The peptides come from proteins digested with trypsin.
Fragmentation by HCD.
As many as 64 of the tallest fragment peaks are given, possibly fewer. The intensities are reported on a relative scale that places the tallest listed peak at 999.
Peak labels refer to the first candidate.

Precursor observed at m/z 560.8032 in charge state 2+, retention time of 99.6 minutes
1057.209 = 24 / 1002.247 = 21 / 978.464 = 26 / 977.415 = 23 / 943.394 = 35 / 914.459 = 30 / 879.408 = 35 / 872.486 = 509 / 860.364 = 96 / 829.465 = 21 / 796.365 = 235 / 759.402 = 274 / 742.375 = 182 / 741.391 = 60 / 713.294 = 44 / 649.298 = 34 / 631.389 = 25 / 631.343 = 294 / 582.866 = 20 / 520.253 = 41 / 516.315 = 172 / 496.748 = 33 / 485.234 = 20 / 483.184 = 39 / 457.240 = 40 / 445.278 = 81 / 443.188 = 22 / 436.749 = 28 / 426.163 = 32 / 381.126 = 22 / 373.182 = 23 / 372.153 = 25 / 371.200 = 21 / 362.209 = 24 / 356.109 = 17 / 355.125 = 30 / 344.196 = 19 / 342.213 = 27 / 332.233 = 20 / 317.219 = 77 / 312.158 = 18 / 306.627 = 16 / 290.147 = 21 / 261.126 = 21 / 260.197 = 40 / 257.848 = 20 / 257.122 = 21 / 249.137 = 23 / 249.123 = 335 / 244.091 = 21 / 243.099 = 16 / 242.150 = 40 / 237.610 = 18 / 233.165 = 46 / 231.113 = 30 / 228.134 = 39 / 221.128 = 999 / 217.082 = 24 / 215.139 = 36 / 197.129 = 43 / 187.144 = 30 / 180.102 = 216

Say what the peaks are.
260.197: y2
317.219: y3
445.278: y5
516.315: y6
631.343: y7
759.402: y8
872.486: y9
436.749: y9++
249.123: b2
362.209: b3
741.391: y8-H2O
742.375: y8-NH3
371.200: y8-H2O++
231.113: b2-H2O
344.196: b3-H2O
221.128: a2
242.150: LQ internal
244.091: QD internal
372.153: QDAG internal

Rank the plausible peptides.
  TFLQDAGAGLK, very strong

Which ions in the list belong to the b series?
b2 and b3.

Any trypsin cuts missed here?
Count: 0.

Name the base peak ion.
The identity of the m/z 221.128 peak is a2: the first 2 residues (TF), charge 1+, minus CO.